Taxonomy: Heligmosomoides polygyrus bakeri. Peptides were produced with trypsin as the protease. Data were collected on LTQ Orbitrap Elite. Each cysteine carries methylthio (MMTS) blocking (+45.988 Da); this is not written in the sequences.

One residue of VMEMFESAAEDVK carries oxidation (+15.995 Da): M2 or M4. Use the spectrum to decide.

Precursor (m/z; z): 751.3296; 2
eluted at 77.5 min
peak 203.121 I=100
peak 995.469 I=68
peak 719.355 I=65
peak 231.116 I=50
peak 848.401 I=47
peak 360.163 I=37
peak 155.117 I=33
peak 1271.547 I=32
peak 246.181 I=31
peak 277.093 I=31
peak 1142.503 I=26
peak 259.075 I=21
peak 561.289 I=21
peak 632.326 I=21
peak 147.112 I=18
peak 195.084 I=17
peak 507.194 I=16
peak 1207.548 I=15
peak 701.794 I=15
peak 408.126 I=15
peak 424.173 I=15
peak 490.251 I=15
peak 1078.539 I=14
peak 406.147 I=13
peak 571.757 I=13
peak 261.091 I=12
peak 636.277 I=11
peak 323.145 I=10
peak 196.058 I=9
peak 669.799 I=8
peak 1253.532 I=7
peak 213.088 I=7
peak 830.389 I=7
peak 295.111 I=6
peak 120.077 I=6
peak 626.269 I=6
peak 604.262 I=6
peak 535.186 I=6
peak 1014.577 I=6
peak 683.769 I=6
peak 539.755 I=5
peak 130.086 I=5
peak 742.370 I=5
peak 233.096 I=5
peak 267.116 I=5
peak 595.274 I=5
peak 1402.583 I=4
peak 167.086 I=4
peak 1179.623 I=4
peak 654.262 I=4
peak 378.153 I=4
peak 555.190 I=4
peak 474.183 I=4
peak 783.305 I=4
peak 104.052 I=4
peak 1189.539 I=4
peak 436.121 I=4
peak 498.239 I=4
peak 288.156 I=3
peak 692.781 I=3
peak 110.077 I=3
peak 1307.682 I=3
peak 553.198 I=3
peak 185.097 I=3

When tested against b2 at 231.116, b3 at 360.163 and y11 at 1271.547, the placement at M4 holds and the placement at M2 does not. The modification is located at M4, i.e. VMEM(+15.99)FESAAEDVK.

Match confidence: very strong
Fragment assignments: 104.052 (M immonium), 130.086 (y1-NH3), 147.112 (y1), 203.121 (a2), 231.116 (b2), 233.096 (internal ME-CO), 246.181 (y2), 261.091 (internal ME), 267.116 (internal M(+15.99)F-CO), 295.111 (internal M(+15.99)F), 360.163 (b3), 408.126 (internal MEM(+15.99)), 490.251 (y4), 498.239 (y9^2+), 507.194 (b4), 539.755 (y10-CH4SO^2+), 553.198 (internal EM(+15.99)FE), 555.190 (internal MEM(+15.99)F), 561.289 (y5), 571.757 (y10^2+), 626.269 (a5), 632.326 (y6), 636.277 (y11^2+), 654.262 (b5), 669.799 (y12-CH4SO^2+), 701.794 (y12^2+), 719.355 (y7), 783.305 (b6), 830.389 (y8-H2O), 848.401 (y8), 995.469 (y9), 1142.503 (y10), 1207.548 (y11-CH4SO), 1253.532 (y11-H2O), 1271.547 (y11), 1402.583 (y12)